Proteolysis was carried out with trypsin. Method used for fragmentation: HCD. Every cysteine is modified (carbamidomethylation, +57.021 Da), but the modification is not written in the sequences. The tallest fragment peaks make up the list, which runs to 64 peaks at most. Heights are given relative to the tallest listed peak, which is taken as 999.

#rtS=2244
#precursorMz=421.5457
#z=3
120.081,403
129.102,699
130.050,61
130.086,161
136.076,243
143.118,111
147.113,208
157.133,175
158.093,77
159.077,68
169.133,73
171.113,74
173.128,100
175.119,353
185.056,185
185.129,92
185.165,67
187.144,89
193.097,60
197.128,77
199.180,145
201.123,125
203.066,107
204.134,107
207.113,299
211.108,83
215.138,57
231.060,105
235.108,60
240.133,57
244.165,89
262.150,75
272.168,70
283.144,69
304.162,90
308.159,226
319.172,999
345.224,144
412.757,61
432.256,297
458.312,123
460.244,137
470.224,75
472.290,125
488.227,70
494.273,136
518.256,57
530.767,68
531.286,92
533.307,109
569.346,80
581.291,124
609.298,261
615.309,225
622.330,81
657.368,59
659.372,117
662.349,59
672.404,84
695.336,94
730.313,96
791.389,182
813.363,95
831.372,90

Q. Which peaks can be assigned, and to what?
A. y1 (175.119), y2 (262.150), y3 (319.172), y4 (432.256), y5 (533.307), y6 (662.349), y7 (791.389), y8^2 (460.244), b2 (231.060), b7 (831.372), y1-NH3 (158.093), b7-H2O (813.363), a2 (203.066)

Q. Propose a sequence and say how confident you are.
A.
#1 DDIKEETIGSR 99%